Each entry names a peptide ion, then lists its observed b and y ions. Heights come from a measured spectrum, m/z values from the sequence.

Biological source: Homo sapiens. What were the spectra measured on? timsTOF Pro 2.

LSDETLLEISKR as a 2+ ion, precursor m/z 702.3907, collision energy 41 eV
(445.193,73) "b4+"
(503.330,100) "y4+"
(632.373,69) "y5+"
(659.325,44) "b6+"
(745.457,65) "y6+"
(858.541,58) "y7+"
(901.451,42) "b8+"
(959.588,69) "y8+"
(1014.535,51) "b9+"
(1203.658,54) "y10+"
(1290.690,50) "y11+"

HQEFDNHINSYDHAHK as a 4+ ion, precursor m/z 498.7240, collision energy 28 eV
(266.125,46) "b2+"
(284.172,48) "y2+"
(355.209,56) "y3+"
(454.686,65) "b7++"
(486.220,42) "y8++"
(511.228,54) "b8++"
(568.249,81) "b9++"
(607.295,31) "y5+"
(611.765,100) "b10++"
(657.263,64) "b5+"
(750.811,47) "b12++"
(770.358,15) "y6+"
(771.306,42) "b6+"
(857.390,47) "y7+"
(1021.449,29) "b8+"

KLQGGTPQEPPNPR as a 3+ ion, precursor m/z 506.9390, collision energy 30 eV
(272.172,58) "y2+"
(290.664,83) "y5++"
(419.214,60) "y7++"
(467.741,70) "y8++"
(483.267,85) "y4+"
(484.288,36) "b5+"
(567.301,56) "b11++"
(580.320,100) "y5+"
(585.336,94) "b6+"
(639.315,17) "y12++"
(682.388,46) "b7+"
(709.363,53) "y6+"
(810.447,34) "b8+"
(837.421,44) "y7+"
(934.474,23) "y8+"
(939.489,43) "b9+"

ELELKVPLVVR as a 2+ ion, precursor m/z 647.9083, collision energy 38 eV
(243.134,14) "b2+"
(372.177,36) "b3+"
(485.261,24) "b4+"
(583.393,100) "y5+"
(613.356,38) "b5+"
(682.461,54) "y6+"
(712.424,31) "b6+"
(810.556,78) "y7+"
(923.640,76) "y8+"
(1052.683,44) "y9+"
(1120.698,20) "b10+"

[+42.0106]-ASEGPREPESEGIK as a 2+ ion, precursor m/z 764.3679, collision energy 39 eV
(317.218,24) "y3+"
(387.151,86) "b4+"
(533.293,100) "y5+"
(769.348,56) "b7+"
(866.400,59) "b8+"
(995.443,37) "b9+"
(1082.475,93) "b10+"
(1211.517,22) "b11+"
(1268.539,44) "b12+"

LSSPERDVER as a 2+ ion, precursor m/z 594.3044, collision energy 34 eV
(403.230,61) "y3+"
(518.257,44) "y4+"
(670.352,46) "b6+"
(785.379,100) "b7+"
(803.401,64) "y6+"
(884.447,57) "b8+"
(900.453,33) "y7+"
(987.485,30) "y8+"
(1013.490,41) "b9+"

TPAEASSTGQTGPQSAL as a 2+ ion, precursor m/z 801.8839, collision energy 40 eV
(270.145,38) "b3+"
(399.187,92) "b4+"
(470.225,82) "b5+"
(515.282,84) "y5+"
(557.257,47) "b6+"
(572.304,56) "y6+"
(644.289,81) "b7+"
(673.352,58) "y7+"
(745.336,65) "b8+"
(801.410,25) "y8+"
(802.358,40) "b9+"
(858.432,37) "y9+"
(930.416,50) "b10+"
(959.479,51) "y10+"
(1031.464,71) "b11+"
(1046.511,100) "y11+"
(1088.485,37) "b12+"
(1133.543,17) "y12+"
(1204.580,22) "y13+"
(1313.597,83) "b14+"

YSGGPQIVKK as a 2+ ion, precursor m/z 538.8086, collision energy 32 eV
(365.146,100) "b4+"
(487.360,44) "y4+"
(590.257,47) "b6+"
(615.419,7) "y5+"
(703.341,7) "b7+"
(712.472,13) "y6+"
(769.493,54) "y7+"
(802.409,82) "b8+"
(826.515,64) "y8+"
(913.547,41) "y9+"

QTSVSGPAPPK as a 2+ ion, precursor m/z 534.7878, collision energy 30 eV
(230.114,43) "b2+"
(244.166,32) "y2+"
(317.146,24) "b3+"
(341.218,21) "y3+"
(509.308,33) "y5+"
(566.330,24) "y6+"
(653.362,100) "y7+"
(752.430,33) "y8+"
(839.462,33) "y9+"
(940.510,24) "y10+"

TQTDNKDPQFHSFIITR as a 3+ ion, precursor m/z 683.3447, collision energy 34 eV
(446.188,66) "b4+"
(510.785,51) "y8++"
(574.814,66) "y9++"
(623.341,77) "y10++"
(649.403,49) "y5+"
(656.799,56) "b11++"
(680.854,60) "y11++"
(688.326,35) "b6+"
(736.435,92) "y6+"
(744.902,51) "y12++"
(803.353,88) "b7+"
(830.392,100) "b14++"
(873.494,22) "y7+"
(909.960,31) "y15++"
(1020.562,18) "y8+"
(1028.464,49) "b9+"
(1175.533,46) "b10+"

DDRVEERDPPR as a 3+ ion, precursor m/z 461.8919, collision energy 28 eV
(320.680,35) "y5++"
(369.224,70) "y3+"
(385.201,100) "y6++"
(387.162,33) "b3+"
(450.712,41) "b7++"
(486.231,60) "b4+"
(508.226,92) "b8++"
(556.752,32) "b9++"
(615.273,21) "b5+"
(640.353,45) "y5+"
(744.316,9) "b6+"

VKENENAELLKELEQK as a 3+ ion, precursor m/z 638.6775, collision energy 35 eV
(357.213,68) "b3+"
(357.674,100) "b6++"
(600.299,89) "b5+"
(646.341,69) "y5+"
(774.436,78) "y6+"
(785.379,43) "b7+"
(843.931,24) "y14++"
(887.520,47) "y7+"
(907.978,52) "y15++"
(914.421,34) "b8+"
(1000.604,63) "y8+"
(1027.505,27) "b9+"
(1129.646,43) "y9+"
(1140.589,23) "b10+"
(1200.683,12) "y10+"